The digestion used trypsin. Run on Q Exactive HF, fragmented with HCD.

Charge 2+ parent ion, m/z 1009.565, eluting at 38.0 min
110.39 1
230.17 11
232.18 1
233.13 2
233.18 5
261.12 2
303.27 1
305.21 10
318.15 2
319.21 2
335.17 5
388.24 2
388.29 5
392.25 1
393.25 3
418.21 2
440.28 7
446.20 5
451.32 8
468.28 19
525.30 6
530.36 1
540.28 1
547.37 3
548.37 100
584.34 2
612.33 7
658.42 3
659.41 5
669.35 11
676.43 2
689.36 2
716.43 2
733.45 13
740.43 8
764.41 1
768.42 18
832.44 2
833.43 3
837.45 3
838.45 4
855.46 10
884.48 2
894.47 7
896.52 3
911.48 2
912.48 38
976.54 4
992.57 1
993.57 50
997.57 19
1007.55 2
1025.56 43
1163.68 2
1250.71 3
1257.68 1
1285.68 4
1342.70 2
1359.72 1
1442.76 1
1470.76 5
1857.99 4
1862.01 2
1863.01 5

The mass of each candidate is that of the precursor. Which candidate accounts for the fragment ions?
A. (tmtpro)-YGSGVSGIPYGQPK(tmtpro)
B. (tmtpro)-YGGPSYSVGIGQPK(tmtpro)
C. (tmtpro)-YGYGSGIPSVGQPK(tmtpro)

Pick A, (tmtpro)-YGSGVSGIPYGQPK(tmtpro). b and y ions with a match: 19 for A, 9 for B and 9 for C.

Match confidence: 99%
Labelled peaks:
ion	m/z
int PY-28	233.13
int PY	261.12
intact tag	305.21
int PYG	318.15
a1	440.28
int PYGQ	446.20
y1	451.32
b1	468.28
b2	525.30
y2-18	530.36
y2	548.37
a3	584.34
b3	612.33
y3-18	658.42
y3-17	659.41
b4	669.35
y3	676.43
y4-17	716.43
y4	733.45
a5	740.43
b5	768.42
b6-18	837.45
b6	855.46
a7	884.48
b7-18	894.47
y5	896.52
b7	912.48
y6-17	976.54
y6	993.57
a8	997.57
b8-18	1007.55
b8	1025.56
y8	1163.68
y9	1250.71
a10	1257.68
b10	1285.68
b11	1342.70
a12	1442.76
b12	1470.76